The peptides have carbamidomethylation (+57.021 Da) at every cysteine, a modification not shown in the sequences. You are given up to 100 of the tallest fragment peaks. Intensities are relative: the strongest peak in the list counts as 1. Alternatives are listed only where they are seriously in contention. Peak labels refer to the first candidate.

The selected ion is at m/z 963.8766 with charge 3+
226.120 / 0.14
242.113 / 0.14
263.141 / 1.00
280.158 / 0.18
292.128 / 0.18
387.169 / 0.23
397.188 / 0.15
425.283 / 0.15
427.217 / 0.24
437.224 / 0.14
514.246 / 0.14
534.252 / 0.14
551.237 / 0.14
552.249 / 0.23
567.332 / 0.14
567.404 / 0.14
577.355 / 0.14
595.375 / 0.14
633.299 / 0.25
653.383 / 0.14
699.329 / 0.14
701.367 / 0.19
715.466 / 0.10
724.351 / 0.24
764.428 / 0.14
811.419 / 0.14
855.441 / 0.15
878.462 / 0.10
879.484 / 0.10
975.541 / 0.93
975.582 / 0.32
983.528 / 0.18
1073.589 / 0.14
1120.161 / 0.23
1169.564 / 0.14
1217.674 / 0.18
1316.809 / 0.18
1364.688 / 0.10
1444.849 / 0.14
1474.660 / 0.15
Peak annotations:
653.383	y6
975.541	y9 +PPQ
1217.674	y11 +LE
879.484	y16(2+)
1120.161	y21(2+)
226.120	b3-H2O
633.299	b6-H2O
Proposed sequence: VSGPYFPTLLGLSLQVLEPPQHGALQK (prob. 60%)
Measured neutral mass: 2888.608 Da

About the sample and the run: The sample material stems from Homo sapiens. For digestion, trypsin was used. MS instrument: TripleTOF 5600.